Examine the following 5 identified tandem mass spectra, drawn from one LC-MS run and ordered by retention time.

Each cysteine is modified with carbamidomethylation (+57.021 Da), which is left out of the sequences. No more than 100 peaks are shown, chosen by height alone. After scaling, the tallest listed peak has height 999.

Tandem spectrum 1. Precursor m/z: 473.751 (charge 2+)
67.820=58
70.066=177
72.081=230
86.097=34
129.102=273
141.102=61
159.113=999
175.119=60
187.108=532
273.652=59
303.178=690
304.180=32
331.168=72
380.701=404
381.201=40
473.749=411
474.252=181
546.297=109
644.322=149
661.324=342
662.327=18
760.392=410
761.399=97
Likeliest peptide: SVVDKDQR 0.99
Calculated monoisotopic mass: 945.4880 Da
Ions assigned:
a2 159.113
y2 303.178
b2 187.108
precursor++ 473.749
y6 760.392
y6++ 380.701
y5 661.324
immonium V 72.081
precursor++ isotope 474.252
b6 644.322
y4 546.297
y6 isotope 761.399
y5++ 331.168
y1 175.119
y4++ 273.652
y6++ isotope 381.201
y2 isotope 304.180
y5 isotope 662.327

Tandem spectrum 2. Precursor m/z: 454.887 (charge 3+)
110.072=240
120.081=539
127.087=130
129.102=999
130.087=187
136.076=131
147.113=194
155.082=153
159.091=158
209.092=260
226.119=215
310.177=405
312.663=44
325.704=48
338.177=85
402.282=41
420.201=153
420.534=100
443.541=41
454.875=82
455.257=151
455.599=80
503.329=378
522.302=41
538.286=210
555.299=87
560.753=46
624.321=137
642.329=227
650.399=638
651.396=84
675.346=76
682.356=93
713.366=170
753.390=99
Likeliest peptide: NKDGSWHVEYK 0.99
Calculated monoisotopic mass: 1361.6364 Da
Ions assigned:
y1-H2O 129.102
y2 310.177
immonium H 110.072
b2-NH3 226.119
y4 538.286
y1 147.113
y1-NH3 130.087
immonium W 159.091
immonium Y 136.076
y5++ 338.177
y5 675.346
y9++ 560.753

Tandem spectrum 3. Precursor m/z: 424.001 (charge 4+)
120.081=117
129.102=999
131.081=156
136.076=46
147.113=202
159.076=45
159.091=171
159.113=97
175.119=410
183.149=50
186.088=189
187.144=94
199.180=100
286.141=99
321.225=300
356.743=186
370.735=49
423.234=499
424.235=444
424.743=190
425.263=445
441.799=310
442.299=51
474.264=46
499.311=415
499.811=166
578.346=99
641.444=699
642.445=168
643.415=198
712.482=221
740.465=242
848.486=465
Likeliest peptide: ANAPLASADGLAPLKKR 0.90
Calculated monoisotopic mass: 1691.9683 Da
Ions assigned:
y5 641.444
y9++ 499.311
y1 175.119
y8++ 441.799
y5++ 321.225
y6 712.482
b2 186.088
y6++ 356.743
y5 isotope 642.445
y9++ isotope 499.811
int AS-CO 131.081
y11++ 578.346
int DGL 286.141
y8++ isotope 442.299
int AS 159.076

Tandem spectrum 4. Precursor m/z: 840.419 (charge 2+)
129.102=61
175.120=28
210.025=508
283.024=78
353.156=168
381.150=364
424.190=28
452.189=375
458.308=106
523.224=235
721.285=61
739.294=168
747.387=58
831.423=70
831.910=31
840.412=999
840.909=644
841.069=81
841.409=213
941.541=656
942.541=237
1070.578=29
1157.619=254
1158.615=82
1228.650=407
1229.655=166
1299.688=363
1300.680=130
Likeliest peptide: DAGHAASEPGITDALVR 0.99
Calculated monoisotopic mass: 1678.8275 Da
Ions assigned:
y9 941.541
y12 1228.650
b5 452.189
b4 381.150
y13 1299.688
y11 1157.619
y9 isotope 942.541
b6 523.224
b8 739.294
a4 353.156
y12 isotope 1229.655
y13 isotope 1300.680
y4 458.308
y11 isotope 1158.615
precursor-H2O++ 831.423
b8-H2O 721.285
y15++ 747.387
precursor-NH3++ 831.910
y10 1070.578
a5 424.190
y1 175.120

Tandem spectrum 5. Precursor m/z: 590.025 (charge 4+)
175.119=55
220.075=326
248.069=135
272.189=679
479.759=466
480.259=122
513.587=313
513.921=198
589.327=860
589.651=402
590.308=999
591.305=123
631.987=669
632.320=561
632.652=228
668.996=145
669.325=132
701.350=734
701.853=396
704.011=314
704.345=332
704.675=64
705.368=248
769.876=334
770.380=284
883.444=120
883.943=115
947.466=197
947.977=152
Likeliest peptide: CSSEGAGGLHGLEEEGEDIRVR 0.90
Calculated monoisotopic mass: 2356.0714 Da
Ions assigned:
y12++ 701.350
y4++ 272.189
y18+++ 631.987
y18+++ isotope 632.320
y12++ isotope 701.853
y13++ 769.876
y20+++ isotope 704.345
a2 220.075
y20+++ 704.011
y13+++ 513.587
y13++ isotope 770.380
y18+++ 2nd isotope 632.652
y13+++ isotope 513.921
y18++ 947.466
y18++ isotope 947.977
b2 248.069
y16++ 883.444
y16++ isotope 883.943
y20+++ 2nd isotope 704.675
y1 175.119

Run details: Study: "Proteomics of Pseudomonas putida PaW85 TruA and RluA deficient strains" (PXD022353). Sample: Pseudomonas putida KT2440. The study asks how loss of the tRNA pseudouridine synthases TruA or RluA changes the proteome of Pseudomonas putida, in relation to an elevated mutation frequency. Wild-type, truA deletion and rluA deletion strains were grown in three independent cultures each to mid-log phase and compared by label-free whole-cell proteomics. Recorded for this sample: strain: PaW85 (KT2440 isogenic); material: whole cells; genotype: wild type; medium: M9 glucose + casamino acids; time: mid-log phase. Enzyme used for proteolysis: trypsin. Analysis was carried out on LTQ Orbitrap XL.